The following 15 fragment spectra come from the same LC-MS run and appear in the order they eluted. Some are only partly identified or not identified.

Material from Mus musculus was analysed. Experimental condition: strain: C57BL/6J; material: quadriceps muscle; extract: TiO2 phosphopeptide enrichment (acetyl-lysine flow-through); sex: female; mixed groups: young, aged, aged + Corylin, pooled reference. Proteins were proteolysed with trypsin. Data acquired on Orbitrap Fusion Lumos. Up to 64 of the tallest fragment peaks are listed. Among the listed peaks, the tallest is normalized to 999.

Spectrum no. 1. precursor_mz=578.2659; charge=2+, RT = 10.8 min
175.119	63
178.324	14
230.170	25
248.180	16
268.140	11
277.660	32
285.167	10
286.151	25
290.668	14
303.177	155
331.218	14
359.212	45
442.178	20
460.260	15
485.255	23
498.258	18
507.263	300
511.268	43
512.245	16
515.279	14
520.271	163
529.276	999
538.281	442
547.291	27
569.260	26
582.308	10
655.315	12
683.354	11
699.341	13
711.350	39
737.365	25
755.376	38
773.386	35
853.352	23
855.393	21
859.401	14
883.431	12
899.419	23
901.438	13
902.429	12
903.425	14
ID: [TMT6plex]-ETS[Phospho]PEQR
Posterior probability: 98%
Close rivals: none
Mass error: +0.1 ppm
Bond coverage: 5 of 6
Protein's organism: Mus musculus
Precursor neutral mass: 1154.517 Da
Order taken from the database: P4-E5
Peak annotations: 175.119 [y_1]; 303.177 [y_2]; 529.276 [y_4]; 359.212 [b_1]; 460.260 [b_2]; 853.352 [b_5]; 285.167 [y_2-H2O]; 286.151 [y_2-NH3]; 512.245 [y_4-NH3]; 699.341 [y_6-H3PO4]; 755.376 [b_5-H3PO4]; 883.431 [b_6-H3PO4]; 331.218 [a_1]; 569.260 [parent-H2O^2+]; 230.170 [cleaved tag]

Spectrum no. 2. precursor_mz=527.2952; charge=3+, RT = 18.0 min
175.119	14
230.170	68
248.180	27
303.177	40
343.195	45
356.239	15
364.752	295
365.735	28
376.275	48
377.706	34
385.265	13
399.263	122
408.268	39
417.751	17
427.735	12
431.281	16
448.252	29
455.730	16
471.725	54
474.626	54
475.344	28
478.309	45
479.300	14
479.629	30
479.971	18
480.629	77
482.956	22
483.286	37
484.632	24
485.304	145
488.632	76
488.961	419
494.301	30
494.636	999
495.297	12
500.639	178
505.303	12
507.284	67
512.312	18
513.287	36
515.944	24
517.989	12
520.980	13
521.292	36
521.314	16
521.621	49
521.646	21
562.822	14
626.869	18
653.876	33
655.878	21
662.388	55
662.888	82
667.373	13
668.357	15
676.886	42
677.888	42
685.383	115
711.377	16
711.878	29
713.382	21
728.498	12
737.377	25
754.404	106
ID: [TMT6plex]-SRPDS[Phospho]PRVK[TMT6plex]
Posterior probability: 98%
Close rivals: none
Mass error: -0.7 ppm
Bond coverage: 4 of 8
Protein's organism: Mus musculus
Precursor neutral mass: 1578.864 Da
Order taken from the database: S1-D4, P6-R7
Peak annotations: 376.275 [y_1]; 475.344 [y_2]; 728.498 [y_4]; 364.752 [y_4^2+]; 448.252 [y_5^2+]; 685.383 [b_4]; 343.195 [b_4^2+]; 356.239 [y_4-NH3^2+]; 399.263 [y_5-H3PO4^2+]; 505.303 [y_7-H3PO4^2+]; 667.373 [b_4-H2O]; 668.357 [b_4-NH3]; 754.404 [b_5-H3PO4]; 377.706 [b_5-H3PO4^2+]; 494.636 [parent-H3PO4^3+]; 521.292 [parent-H2O^3+]; 521.621 [parent-NH3^3+]; 230.170 [cleaved tag]

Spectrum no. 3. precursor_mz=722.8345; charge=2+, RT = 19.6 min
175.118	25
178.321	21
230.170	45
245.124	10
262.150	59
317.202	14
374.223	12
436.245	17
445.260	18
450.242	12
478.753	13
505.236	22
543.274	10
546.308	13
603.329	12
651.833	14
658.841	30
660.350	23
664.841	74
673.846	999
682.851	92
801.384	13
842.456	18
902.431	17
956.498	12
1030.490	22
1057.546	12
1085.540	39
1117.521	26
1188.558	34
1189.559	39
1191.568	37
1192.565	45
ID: [TMT6plex]-SGATGGLS[Phospho]GGESR
Posterior probability: 99%
Close rivals: none
Mass error: -0.9 ppm
Bond coverage: 9 of 12
Protein's organism: Mus musculus
Precursor neutral mass: 1443.654 Da
Order taken from the database: L7-S8, G9-E11
Peak annotations: 175.118 [y_1]; 262.150 [y_2]; 505.236 [y_5]; 317.202 [b_1]; 374.223 [b_2]; 445.260 [b_3]; 546.308 [b_4]; 603.329 [b_5]; 660.350 [b_6]; 245.124 [y_2-NH3]; 801.384 [y_9-H3PO4]; 902.431 [y_10-H3PO4]; 1030.490 [y_12-H3PO4]; 842.456 [b_8-H3PO4]; 956.498 [b_10-H3PO4]; 1085.540 [b_11-H3PO4]; 673.846 [parent-H3PO4^2+]; 230.170 [cleaved tag]

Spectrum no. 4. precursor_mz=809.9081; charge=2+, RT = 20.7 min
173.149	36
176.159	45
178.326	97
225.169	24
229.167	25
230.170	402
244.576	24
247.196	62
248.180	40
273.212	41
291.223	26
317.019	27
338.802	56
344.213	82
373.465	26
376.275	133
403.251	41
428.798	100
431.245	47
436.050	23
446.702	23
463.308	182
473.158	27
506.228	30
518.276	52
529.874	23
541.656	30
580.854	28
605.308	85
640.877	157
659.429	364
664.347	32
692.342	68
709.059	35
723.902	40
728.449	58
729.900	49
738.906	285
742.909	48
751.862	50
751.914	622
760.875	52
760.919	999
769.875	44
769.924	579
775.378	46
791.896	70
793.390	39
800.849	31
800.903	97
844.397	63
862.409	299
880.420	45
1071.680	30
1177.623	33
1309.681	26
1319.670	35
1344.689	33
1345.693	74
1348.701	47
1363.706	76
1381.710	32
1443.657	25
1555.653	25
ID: [TMT6plex]-NSSSSTS[Phospho]PVSK[TMT6plex]
Posterior probability: 99%
Close rivals: none
Mass error: -0.0 ppm
Bond coverage: 9 of 10
Protein's organism: Mus musculus
Precursor neutral mass: 1617.802 Da
Order taken from the database: P8-V9
Peak annotations: 376.275 [y_1]; 463.308 [y_2]; 659.429 [y_4]; 344.213 [b_1]; 431.245 [b_2]; 518.276 [b_3]; 605.308 [b_4]; 692.342 [b_5]; 793.390 [b_6]; 728.449 [y_5-H3PO4]; 1177.623 [y_10-H3PO4]; 775.378 [b_6-H2O]; 862.409 [b_7-H3PO4]; 403.251 [a_2]; 664.347 [a_5]; 760.919 [parent-H3PO4^2+]; 800.903 [parent-H2O^2+]; 230.170 [cleaved tag]

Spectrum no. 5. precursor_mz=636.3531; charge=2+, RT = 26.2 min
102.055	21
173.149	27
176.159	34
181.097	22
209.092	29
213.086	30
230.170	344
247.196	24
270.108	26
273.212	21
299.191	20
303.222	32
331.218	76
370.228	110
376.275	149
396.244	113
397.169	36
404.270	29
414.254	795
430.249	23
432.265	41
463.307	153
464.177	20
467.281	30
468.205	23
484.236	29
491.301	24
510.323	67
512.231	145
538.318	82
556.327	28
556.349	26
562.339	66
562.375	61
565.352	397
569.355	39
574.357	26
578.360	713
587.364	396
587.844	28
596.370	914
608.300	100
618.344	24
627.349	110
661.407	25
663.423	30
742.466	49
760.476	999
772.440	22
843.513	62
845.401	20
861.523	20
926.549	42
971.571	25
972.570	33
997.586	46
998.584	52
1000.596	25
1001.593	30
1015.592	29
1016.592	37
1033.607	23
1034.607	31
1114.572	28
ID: [TMT6plex]-TT[Phospho]PTVSK[TMT6plex]
Posterior probability: 98%
Close rivals: none
Mass error: -1.8 ppm
Bond coverage: 6 of 6
Protein's organism: Mus musculus
Precursor neutral mass: 1270.692 Da
Order taken from the database: none
Peak annotations: 376.275 [y_1]; 463.307 [y_2]; 562.375 [y_3]; 663.423 [y_4]; 760.476 [y_5]; 331.218 [b_1]; 512.231 [b_2]; 742.466 [y_5-H2O]; 843.513 [y_6-H3PO4]; 414.254 [b_2-H3PO4]; 303.222 [a_1]; 484.236 [a_2]; 587.364 [parent-H3PO4^2+]; 627.349 [parent-H2O^2+]; 230.170 [cleaved tag]

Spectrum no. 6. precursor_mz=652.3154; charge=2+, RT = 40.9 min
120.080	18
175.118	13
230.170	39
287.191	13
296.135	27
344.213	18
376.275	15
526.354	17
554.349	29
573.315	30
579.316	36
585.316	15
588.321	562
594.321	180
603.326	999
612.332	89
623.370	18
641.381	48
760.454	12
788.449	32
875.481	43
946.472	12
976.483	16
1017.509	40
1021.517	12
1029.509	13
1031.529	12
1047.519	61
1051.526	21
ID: [TMT6plex]-GGPISFSSS[Phospho]R
Posterior probability: 55%
Close rivals: [TMT6plex]-GGPISFSS[Phospho]SR (confidence 40%); [TMT6plex]-GGPISFS[Phospho]SSR (confidence 5%)
Protein's organism: Mus musculus
Precursor neutral mass: 1302.616 Da
Peak annotations for the leading candidate: 175.118 [y_1]; 287.191 [b_1]; 344.213 [b_2]; 554.349 [b_4]; 641.381 [b_5]; 788.449 [b_6]; 875.481 [b_7]; 623.370 [b_5-H2O]; 1031.529 [b_9-H3PO4]; 526.354 [a_4]; 760.454 [a_6]; 603.326 [parent-H3PO4^2+]; 120.080 [F immonium]; 230.170 [cleaved tag]

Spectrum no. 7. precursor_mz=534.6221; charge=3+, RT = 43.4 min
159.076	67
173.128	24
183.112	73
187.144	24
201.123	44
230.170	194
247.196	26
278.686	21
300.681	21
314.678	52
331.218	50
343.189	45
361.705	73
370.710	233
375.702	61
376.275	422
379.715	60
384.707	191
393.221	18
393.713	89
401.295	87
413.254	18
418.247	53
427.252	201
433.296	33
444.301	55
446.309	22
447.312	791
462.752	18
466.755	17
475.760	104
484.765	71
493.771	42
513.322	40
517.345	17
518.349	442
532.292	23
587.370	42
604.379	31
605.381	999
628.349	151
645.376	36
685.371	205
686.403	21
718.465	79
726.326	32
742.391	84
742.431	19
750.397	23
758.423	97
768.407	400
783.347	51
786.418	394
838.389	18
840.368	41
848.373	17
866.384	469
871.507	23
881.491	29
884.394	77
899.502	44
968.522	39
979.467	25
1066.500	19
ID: [TMT6plex]-TIS[Phospho]DGTISAAK[TMT6plex]
Posterior probability: 99%
Close rivals: none
Mass error: -2.1 ppm
Bond coverage: 9 of 10
Protein's organism: Mus musculus
Precursor neutral mass: 1600.844 Da
Order taken from the database: S3-D4
Peak annotations: 376.275 [y_1]; 447.312 [y_2]; 518.349 [y_3]; 605.381 [y_4]; 718.465 [y_5]; 331.218 [b_1]; 444.301 [b_2]; 726.326 [b_4]; 783.347 [b_5]; 884.394 [b_6]; 587.370 [y_4-H2O]; 513.322 [b_3-H3PO4]; 628.349 [b_4-H3PO4]; 685.371 [b_5-H3PO4]; 786.418 [b_6-H3PO4]; 866.384 [b_6-H2O]; 899.502 [b_7-H3PO4]; 979.467 [b_7-H2O]; 1066.500 [b_8-H2O]; 159.076 [internal GT]; 173.128 [internal IS-CO]; 183.112 [internal IS-H2O]; 201.123 [internal IS]; 230.170 [cleaved tag]

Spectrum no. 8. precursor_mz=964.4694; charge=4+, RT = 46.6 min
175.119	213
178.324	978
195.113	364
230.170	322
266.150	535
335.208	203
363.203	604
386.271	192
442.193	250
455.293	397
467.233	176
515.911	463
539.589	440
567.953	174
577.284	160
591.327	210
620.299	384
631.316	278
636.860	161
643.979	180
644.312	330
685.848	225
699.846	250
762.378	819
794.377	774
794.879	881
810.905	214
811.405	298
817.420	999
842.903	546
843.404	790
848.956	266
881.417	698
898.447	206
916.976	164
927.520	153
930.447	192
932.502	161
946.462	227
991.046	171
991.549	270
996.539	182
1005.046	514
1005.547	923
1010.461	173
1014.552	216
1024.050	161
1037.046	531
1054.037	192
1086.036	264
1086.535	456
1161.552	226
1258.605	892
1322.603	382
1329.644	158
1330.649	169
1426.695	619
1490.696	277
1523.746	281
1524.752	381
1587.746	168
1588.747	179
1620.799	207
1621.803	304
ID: [TMT6plex]-RS[Phospho]PARPASEHM[Oxidation]AIEALQPPPAPSQEPEVAM[Oxidation]YR
Posterior probability: 90%
Close rivals: [TMT6plex]-RSPARPAS[Phospho]EHM[Oxidation]AIEALQPPPAPSQEPEVAM[Oxidation]YR (confidence 5%)
Mass error: +0.0 ppm
Bond coverage: 15 of 31
Protein's organism: Mus musculus
Precursor neutral mass: 3853.848 Da
Order taken from the database: S2-E9, L16-Q17, P20-A21, P22-Q24, P26-Y31
Peak annotations for the leading candidate: 175.119 [y_1]; 881.417 [y_7]; 1010.461 [y_8]; 1322.603 [y_11]; 1490.696 [y_13]; 1587.746 [y_14]; 794.377 [y_14^2+]; 842.903 [y_15^2+]; 386.271 [b_1]; 631.316 [b_9^2+]; 699.846 [b_10^2+]; 515.911 [b_11^3+]; 539.589 [b_12^3+]; 577.284 [b_13^3+]; 620.299 [b_14^3+]; 643.979 [b_15^3+]; 1086.036 [b_17^2+]; 591.327 [y_5-CH4SO]; 817.420 [y_7-CH4SO]; 946.462 [y_8-CH4SO]; 1161.552 [y_10-CH4SO]; 1258.605 [y_11-CH4SO]; 1329.644 [y_12-CH4SO]; 1426.695 [y_13-CH4SO]; 1523.746 [y_14-CH4SO]; 762.378 [y_14-CH4SO^2+]; 1620.799 [y_15-CH4SO]; 810.905 [y_15-CH4SO^2+]; 455.293 [b_2-H3PO4]; 1037.046 [b_17-H3PO4^2+]; 266.150 [internal PPA]; 363.203 [internal PPPA]; 442.193 [internal PSQE]; 230.170 [cleaved tag]; 644.312 [b_15^3+ isotope]; 794.879 [y_14^2+ isotope]; 811.405 [y_15-CH4SO^2+ isotope]; 843.404 [y_15^2+ isotope]; 1086.535 [b_17^2+ isotope]; 1330.649 [y_12-CH4SO isotope]; 1524.752 [y_14-CH4SO isotope]; 1588.747 [y_14 isotope]; 1621.803 [y_15-CH4SO isotope]

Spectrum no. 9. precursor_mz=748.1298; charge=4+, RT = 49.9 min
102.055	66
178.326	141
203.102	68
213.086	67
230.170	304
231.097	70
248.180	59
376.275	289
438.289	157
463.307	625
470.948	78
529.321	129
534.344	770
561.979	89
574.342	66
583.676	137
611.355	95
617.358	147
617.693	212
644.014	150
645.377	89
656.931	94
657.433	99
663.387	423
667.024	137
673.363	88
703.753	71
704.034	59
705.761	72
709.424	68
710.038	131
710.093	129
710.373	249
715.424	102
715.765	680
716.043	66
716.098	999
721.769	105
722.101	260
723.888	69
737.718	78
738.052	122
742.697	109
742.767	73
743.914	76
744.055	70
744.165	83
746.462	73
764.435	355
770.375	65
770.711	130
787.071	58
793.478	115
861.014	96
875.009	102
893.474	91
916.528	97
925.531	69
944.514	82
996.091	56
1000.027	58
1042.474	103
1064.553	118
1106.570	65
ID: [TMT6plex]-K[TMT6plex]AS[Phospho]LK[TMT6plex]DSGEYTC[Methylthio]ETEASK[TMT6plex]
Posterior probability: 90%
Close rivals: [TMT6plex]-K[TMT6plex]ASLK[TMT6plex]DS[Phospho]GEYTC[Methylthio]ETEASK[TMT6plex] (confidence 10%)
Mass error: -3.2 ppm
Bond coverage: 9 of 17
Protein's organism: Mus musculus
Precursor neutral mass: 2988.490 Da
Order taken from the database: K1-D6, S7-E9, Y10-T11
Peak annotations for the leading candidate: 376.275 [y_1]; 463.307 [y_2]; 534.344 [y_3]; 663.387 [y_4]; 764.435 [y_5]; 893.474 [y_6]; 1042.474 [y_7]; 470.948 [b_6^3+]; 561.979 [b_9^3+]; 742.697 [b_13^3+]; 645.377 [y_4-H2O]; 656.931 [b_6-H3PO4^2+]; 793.478 [b_9-H3PO4^2+]; 875.009 [b_10-H3PO4^2+]; 925.531 [b_11-H3PO4^2+]; 1000.027 [b_12-H3PO4^2+]; 1064.553 [b_13-H3PO4^2+]; 102.055 [E immonium]; 230.170 [cleaved tag]; 657.433 [b_6-H3PO4^2+ isotope]

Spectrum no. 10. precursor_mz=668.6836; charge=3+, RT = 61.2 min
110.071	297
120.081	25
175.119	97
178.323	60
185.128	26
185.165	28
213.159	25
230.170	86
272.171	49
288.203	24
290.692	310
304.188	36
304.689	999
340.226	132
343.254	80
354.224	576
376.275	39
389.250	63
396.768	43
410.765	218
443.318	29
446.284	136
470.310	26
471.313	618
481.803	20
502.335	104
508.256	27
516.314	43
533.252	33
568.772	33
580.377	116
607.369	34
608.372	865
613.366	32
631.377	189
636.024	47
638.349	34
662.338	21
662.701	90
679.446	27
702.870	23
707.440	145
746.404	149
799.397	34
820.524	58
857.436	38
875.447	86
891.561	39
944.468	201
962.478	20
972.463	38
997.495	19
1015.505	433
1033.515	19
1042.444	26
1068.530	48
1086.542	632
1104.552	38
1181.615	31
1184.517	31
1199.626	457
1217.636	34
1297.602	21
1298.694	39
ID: [TMT6plex]-LQHVLAAS[Phospho]EDELTLR
Posterior probability: 99%
Close rivals: none
Mass error: -0.1 ppm
Bond coverage: 14 of 14
Protein's organism: Mus musculus
Precursor neutral mass: 2003.029 Da
Order taken from the database: none
Peak annotations: 175.119 [y_1]; 288.203 [y_2]; 389.250 [y_3]; 502.335 [y_4]; 631.377 [y_5]; 746.404 [y_6]; 875.447 [y_7]; 1042.444 [y_8]; 1184.517 [y_10]; 1297.602 [y_11]; 343.254 [b_1]; 471.313 [b_2]; 608.372 [b_3]; 304.689 [b_3^2+]; 707.440 [b_4]; 354.224 [b_4^2+]; 820.524 [b_5]; 410.765 [b_5^2+]; 891.561 [b_6]; 446.284 [b_6^2+]; 481.803 [b_7^2+]; 613.366 [y_5-H2O]; 857.436 [y_7-H2O]; 944.468 [y_8-H3PO4]; 1015.505 [y_9-H3PO4]; 508.256 [y_9-H3PO4^2+]; 1086.542 [y_10-H3PO4]; 1199.626 [y_11-H3PO4]; 1298.694 [y_12-H3PO4]; 516.314 [b_8-H3PO4^2+]; 638.349 [b_10-H3PO4^2+]; 702.870 [b_11-H3PO4^2+]; 799.397 [b_12-H2O^2+]; 443.318 [a_2]; 580.377 [a_3]; 679.446 [a_4]; 636.024 [parent-H3PO4^3+]; 185.128 [internal LA]; 185.165 [internal VL-CO]; 213.159 [internal VL]; 110.071 [H immonium]; 230.170 [cleaved tag]

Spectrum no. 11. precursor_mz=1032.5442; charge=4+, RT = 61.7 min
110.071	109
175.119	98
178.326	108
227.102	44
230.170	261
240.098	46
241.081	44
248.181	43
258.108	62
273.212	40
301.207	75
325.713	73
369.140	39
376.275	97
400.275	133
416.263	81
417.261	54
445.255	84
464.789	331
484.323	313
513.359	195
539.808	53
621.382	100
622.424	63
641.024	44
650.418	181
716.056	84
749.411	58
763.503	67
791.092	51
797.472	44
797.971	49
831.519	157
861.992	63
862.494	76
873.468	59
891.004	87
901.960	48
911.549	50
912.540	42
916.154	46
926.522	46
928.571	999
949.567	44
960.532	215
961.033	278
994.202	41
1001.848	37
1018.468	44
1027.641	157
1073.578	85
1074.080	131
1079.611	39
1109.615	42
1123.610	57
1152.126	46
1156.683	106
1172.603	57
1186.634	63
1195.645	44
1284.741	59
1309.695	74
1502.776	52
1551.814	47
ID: [TMT6plex]-AVLHIGEEGTK[TMT6plex]EGAS[Phospho]PEVGSLDQQEVPPLHPVIR
Posterior probability: 98%
Close rivals: none
Mass error: -0.7 ppm
Bond coverage: 17 of 33
Protein's organism: Mus musculus
Precursor neutral mass: 4126.148 Da
Order taken from the database: G6-E7, G9-K11, G13-Q23, P28-L29, P31-I33
Peak annotations: 175.119 [y_1]; 484.323 [y_4]; 621.382 [y_5]; 831.519 [y_7]; 416.263 [y_7^2+]; 928.571 [y_8]; 464.789 [y_8^2+]; 1027.641 [y_9]; 1156.683 [y_10]; 1284.741 [y_11]; 301.207 [b_1]; 400.275 [b_2]; 513.359 [b_3]; 650.418 [b_4]; 325.713 [b_4^2+]; 763.503 [b_5]; 949.567 [b_7]; 539.808 [b_8^2+]; 797.472 [b_11^2+]; 861.992 [b_12^2+]; 911.549 [y_8-NH3]; 960.532 [b_15-H3PO4^2+]; 1073.578 [b_17-H3PO4^2+]; 273.212 [a_1]; 622.424 [a_4]; 227.102 [internal PE]; 240.098 [internal QE-H2O]; 258.108 [internal QE]; 445.255 [internal PPLH]; 110.071 [H immonium]; 230.170 [cleaved tag]; 797.971 [b_11^2+ isotope]; 862.494 [b_12^2+ isotope]; 961.033 [b_15-H3PO4^2+ isotope]; 1074.080 [b_17-H3PO4^2+ isotope]

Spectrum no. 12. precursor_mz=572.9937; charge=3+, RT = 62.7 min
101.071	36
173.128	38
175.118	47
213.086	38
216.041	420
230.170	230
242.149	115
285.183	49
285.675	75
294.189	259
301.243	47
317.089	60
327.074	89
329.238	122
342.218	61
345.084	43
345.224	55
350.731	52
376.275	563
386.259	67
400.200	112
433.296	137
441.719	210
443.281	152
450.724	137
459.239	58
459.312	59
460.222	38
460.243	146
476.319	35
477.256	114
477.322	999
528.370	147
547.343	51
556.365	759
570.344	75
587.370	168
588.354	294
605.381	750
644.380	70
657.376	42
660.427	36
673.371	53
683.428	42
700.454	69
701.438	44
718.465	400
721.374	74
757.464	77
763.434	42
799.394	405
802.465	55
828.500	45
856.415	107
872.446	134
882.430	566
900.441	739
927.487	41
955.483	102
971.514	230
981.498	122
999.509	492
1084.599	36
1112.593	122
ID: [TMT6plex]-VGGIY[Phospho]TVLQTK[TMT6plex]
Posterior probability: 99%
Close rivals: none
Mass error: -2.1 ppm
Bond coverage: 10 of 10
Protein's organism: Mus musculus
Precursor neutral mass: 1715.959 Da
Order taken from the database: none
Peak annotations: 376.275 [y_1]; 477.322 [y_2]; 605.381 [y_3]; 718.465 [y_4]; 329.238 [b_1]; 386.259 [b_2]; 443.281 [b_3]; 556.365 [b_4]; 799.394 [b_5]; 900.441 [b_6]; 999.509 [b_7]; 1112.593 [b_8]; 459.312 [y_2-H2O]; 587.370 [y_3-H2O]; 588.354 [y_3-NH3]; 294.189 [y_3-H2O^2+]; 700.454 [y_4-H2O]; 701.438 [y_4-NH3]; 350.731 [y_4-H2O^2+]; 882.430 [b_6-H2O]; 981.498 [b_7-H2O]; 301.243 [a_1]; 528.370 [a_4]; 872.446 [a_6]; 971.514 [a_7]; 1084.599 [a_8]; 242.149 [internal LQ]; 317.089 [internal Y[Phospho]T-CO]; 327.074 [internal Y[Phospho]T-H2O]; 345.084 [internal Y[Phospho]T]; 101.071 [Q immonium]; 216.041 [Y(ph) immonium]; 230.170 [cleaved tag]

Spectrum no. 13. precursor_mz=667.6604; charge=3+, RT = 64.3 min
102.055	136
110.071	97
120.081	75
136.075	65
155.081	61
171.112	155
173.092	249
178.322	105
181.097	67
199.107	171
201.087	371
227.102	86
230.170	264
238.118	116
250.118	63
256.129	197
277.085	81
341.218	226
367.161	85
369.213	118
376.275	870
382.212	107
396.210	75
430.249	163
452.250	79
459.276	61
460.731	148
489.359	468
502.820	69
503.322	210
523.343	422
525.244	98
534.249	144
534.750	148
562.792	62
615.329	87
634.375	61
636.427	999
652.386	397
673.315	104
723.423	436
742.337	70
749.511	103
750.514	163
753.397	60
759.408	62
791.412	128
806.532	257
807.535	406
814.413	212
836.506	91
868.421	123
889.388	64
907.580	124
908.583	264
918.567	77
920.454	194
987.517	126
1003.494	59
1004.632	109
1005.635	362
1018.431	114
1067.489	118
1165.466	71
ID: [TMT6plex]-S[Phospho]YLSEEM[Oxidation]IAEFK[TMT6plex]
Posterior probability: 95%
Close rivals: none
Mass error: -1.3 ppm
Bond coverage: 8 of 11
Protein's organism: Mus musculus
Precursor neutral mass: 1999.959 Da
Order taken from the database: S1-L3, S4-E5
Peak annotations: 376.275 [y_1]; 523.343 [y_2]; 652.386 [y_3]; 723.423 [y_4]; 836.506 [y_5]; 673.315 [b_3]; 889.388 [b_5]; 1018.431 [b_6]; 1165.466 [b_7]; 634.375 [y_3-H2O]; 742.337 [b_4-H2O]; 791.412 [b_5-H3PO4]; 920.454 [b_6-H3PO4]; 1067.489 [b_7-H3PO4]; 102.055 [E immonium]; 120.081 [F immonium]; 136.075 [Y immonium]; 230.170 [cleaved tag]

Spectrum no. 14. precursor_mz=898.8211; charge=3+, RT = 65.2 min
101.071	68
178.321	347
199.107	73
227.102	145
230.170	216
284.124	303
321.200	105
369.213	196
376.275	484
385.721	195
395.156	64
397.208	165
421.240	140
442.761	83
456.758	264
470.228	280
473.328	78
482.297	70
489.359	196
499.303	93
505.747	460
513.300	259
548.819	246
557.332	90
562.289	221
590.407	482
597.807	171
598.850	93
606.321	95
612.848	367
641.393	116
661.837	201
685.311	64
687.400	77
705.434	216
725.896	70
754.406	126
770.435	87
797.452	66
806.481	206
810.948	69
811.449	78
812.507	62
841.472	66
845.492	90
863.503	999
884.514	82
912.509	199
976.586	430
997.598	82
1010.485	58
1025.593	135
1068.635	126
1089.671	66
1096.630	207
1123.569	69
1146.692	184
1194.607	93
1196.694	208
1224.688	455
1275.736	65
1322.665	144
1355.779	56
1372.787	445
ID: [TMT6plex]-RSVS[Phospho]EAALAQPEGLLGTDTLK[TMT6plex]
Posterior probability: 65%
Close rivals: [TMT6plex]-RS[Phospho]VSEAALAQPEGLLGTDTLK[TMT6plex] (confidence 30%)
Protein's organism: Mus musculus
Precursor neutral mass: 2693.441 Da
Peak annotations for the leading candidate: 376.275 [y_1]; 489.359 [y_2]; 590.407 [y_3]; 705.434 [y_4]; 806.481 [y_5]; 863.503 [y_6]; 976.586 [y_7]; 1089.671 [y_8]; 1146.692 [y_9]; 1275.736 [y_10]; 1372.787 [y_11]; 470.228 [b_6^2+]; 1010.485 [b_7]; 505.747 [b_7^2+]; 1123.569 [b_8]; 562.289 [b_8^2+]; 1194.607 [b_9]; 597.807 [b_9^2+]; 1322.665 [b_10]; 661.837 [b_10^2+]; 845.492 [y_6-H2O]; 641.393 [b_4-H3PO4]; 321.200 [b_4-H3PO4^2+]; 770.435 [b_5-H3PO4]; 385.721 [b_5-H3PO4^2+]; 841.472 [b_6-H3PO4]; 421.240 [b_6-H3PO4^2+]; 912.509 [b_7-H3PO4]; 456.758 [b_7-H3PO4^2+]; 1025.593 [b_8-H3PO4]; 513.300 [b_8-H3PO4^2+]; 1096.630 [b_9-H3PO4]; 548.819 [b_9-H3PO4^2+]; 1224.688 [b_10-H3PO4]; 612.848 [b_10-H3PO4^2+]; 725.896 [b_12-H3PO4^2+]; 754.406 [b_13-H3PO4^2+]; 810.948 [b_14-H3PO4^2+]; 199.107 [internal PE-CO]; 227.102 [internal PE]; 284.124 [internal PEG]; 397.208 [internal PEGL]; 101.071 [Q immonium]; 230.170 [cleaved tag]; 811.449 [b_14-H3PO4^2+ isotope]

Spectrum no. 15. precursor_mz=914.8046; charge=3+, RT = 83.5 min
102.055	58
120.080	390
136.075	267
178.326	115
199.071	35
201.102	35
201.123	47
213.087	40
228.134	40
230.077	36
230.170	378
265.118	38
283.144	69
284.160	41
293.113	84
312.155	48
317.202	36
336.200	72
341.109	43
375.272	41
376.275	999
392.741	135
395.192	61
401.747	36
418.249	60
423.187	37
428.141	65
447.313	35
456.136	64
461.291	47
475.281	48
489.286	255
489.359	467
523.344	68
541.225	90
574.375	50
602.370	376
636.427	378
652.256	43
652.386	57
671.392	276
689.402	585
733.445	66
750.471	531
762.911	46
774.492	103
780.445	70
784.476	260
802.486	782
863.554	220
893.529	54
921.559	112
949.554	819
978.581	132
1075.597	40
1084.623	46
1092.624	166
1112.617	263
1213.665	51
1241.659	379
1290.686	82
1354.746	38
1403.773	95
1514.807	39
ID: [TMT6plex]-STAISLFYELS[Phospho]ENDLNFIK[TMT6plex]
Posterior probability: 99%
Close rivals: none
Mass error: -1.9 ppm
Bond coverage: 17 of 18
Protein's organism: Mus musculus
Precursor neutral mass: 2741.392 Da
Order taken from the database: S11-E12
Peak annotations: 376.275 [y_1]; 489.359 [y_2]; 636.427 [y_3]; 750.471 [y_4]; 863.554 [y_5]; 978.581 [y_6]; 1092.624 [y_7]; 317.202 [b_1]; 418.249 [b_2]; 489.286 [b_3]; 602.370 [b_4]; 689.402 [b_5]; 802.486 [b_6]; 949.554 [b_7]; 1112.617 [b_8]; 1241.659 [b_9]; 1354.746 [b_10]; 733.445 [y_4-NH3]; 1075.597 [y_7-NH3]; 1290.686 [y_9-H3PO4]; 1403.773 [y_10-H3PO4]; 671.392 [b_5-H2O]; 784.476 [b_6-H2O]; 461.291 [a_3]; 574.375 [a_4]; 774.492 [a_6]; 921.559 [a_7]; 1084.623 [a_8]; 1213.665 [a_9]; 201.123 [internal IS]; 228.134 [internal LN]; 230.077 [internal ND]; 265.118 [internal YE-CO]; 293.113 [internal YE]; 102.055 [E immonium]; 120.080 [F immonium]; 136.075 [Y immonium]; 230.170 [cleaved tag]